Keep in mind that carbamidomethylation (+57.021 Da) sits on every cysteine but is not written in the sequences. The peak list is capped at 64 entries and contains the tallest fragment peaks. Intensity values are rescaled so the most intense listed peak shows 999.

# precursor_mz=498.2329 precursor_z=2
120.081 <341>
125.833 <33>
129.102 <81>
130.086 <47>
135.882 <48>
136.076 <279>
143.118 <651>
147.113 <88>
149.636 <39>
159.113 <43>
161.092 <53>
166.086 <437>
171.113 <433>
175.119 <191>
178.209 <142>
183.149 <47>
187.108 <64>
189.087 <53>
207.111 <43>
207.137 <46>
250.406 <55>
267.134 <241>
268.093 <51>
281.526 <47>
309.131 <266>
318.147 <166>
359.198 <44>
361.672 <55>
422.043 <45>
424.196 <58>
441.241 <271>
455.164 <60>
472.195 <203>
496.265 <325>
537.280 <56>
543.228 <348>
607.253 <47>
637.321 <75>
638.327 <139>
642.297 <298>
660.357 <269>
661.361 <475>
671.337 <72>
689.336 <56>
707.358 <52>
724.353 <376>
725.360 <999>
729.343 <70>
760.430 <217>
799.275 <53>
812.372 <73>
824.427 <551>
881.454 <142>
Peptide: GNHYAVSTF [99%]
Modified residues: none
Chemical formula: C45H62N12O14
Calculated mass: 994.4508 Da
Mass error: +0.4 ppm
Intensity explained: 28%
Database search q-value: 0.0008
Species: Trichoplusia ni
Residues whose order the peaks leave open: G1-H3
Identified fragments:
ion	m/z
y1	166.086
y2	267.134
b3	309.131
b4	472.195
b5	543.228
b6	642.297
b7	729.343
b4-NH3	455.164
b8-H2O	812.372
imm F	120.081
imm Y	136.076

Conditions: The study's record names Spodoptera frugiperda and Trichoplusia ni. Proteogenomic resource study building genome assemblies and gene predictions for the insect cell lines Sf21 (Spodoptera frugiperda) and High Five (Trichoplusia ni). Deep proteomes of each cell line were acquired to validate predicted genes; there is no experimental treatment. Recorded for this sample: strain: High Five; material: cells; extract: tryptic peptides, high pH reversed-phase prefractionated; method: MaxQuant Andromeda peak list, HCD FTMS. Proteolysis: trypsin. Fragment m/z values are singly charged equivalents where a charge could be assigned, and as recorded otherwise.